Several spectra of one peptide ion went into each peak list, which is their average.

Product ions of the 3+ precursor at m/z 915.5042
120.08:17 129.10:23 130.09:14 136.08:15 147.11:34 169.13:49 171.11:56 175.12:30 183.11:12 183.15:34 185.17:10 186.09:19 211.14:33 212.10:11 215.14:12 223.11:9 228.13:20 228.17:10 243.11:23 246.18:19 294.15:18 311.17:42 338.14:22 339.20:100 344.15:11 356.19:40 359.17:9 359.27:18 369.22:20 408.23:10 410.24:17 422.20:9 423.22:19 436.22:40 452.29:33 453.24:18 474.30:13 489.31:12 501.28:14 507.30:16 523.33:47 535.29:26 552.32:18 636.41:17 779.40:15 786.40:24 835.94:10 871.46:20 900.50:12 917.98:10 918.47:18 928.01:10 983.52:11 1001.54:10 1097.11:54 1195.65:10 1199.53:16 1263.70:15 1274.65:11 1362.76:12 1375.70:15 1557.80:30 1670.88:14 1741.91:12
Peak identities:
imm(F) 120.08
y1-H2O 129.10
y1-NH3 130.09
y1 147.11
b2 171.11
y2-H2O 228.17
int GAN 243.11
y2 246.18
int NPV 311.17
int PLQ 339.20
b4 356.19
y3 359.27
int NPVP 408.23
b5-NH3 436.22
int PLQL 452.29
y4 474.30
int PLQLA 523.33
b6-NH3 535.29
b6 552.32
int PLQLAI 636.41
y14++ 779.40
y15++ 835.94
y16++ 871.46
y17++ 928.01
y18-NH3++ 983.52
y20++ 1097.11
y14 1557.80
y15 1670.88
y16 1741.91
Sequence: LGANPVPLQLAIGAEEH[+57.0215]FTGVVDLVK (fair); alternatively LGANPVPLQLAIGAEE[+57.0215]HFTGVVDLVK (speculative); alternatively LGANPVPLQLAIGAE[+57.0215]EHFTGVVDLVK (speculative)
Source protein: Elongation factor G (fusA, P0A6M8) | Residues: 162-187 | Species: Escherichia coli

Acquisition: Material from Escherichia coli was analysed. For these spectra the fragmentation method was HCD.